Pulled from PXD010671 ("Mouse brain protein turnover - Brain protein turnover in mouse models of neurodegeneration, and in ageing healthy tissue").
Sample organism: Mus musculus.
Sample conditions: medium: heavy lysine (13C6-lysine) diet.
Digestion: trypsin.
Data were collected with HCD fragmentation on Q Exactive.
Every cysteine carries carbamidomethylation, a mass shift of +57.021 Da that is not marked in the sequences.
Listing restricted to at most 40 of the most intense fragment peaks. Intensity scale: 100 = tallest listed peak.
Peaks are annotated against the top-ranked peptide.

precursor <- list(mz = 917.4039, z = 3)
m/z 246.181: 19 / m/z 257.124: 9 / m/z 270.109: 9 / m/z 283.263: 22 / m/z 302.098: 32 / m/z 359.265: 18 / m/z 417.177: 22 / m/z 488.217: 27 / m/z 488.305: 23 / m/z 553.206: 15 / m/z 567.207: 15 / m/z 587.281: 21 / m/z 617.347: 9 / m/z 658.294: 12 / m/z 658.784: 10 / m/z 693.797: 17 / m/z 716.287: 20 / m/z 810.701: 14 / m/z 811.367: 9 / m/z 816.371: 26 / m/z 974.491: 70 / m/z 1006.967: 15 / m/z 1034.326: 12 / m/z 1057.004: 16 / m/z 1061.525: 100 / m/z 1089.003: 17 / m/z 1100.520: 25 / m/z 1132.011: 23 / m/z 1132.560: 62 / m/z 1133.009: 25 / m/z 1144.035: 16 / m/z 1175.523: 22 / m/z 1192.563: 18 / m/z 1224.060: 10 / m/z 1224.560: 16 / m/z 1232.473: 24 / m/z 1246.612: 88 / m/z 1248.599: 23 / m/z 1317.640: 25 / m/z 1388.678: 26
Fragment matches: y10 = 1248.599
Likeliest peptide: EEYESFFEGQSAPWDSAKKDENR at M+1 (speculative)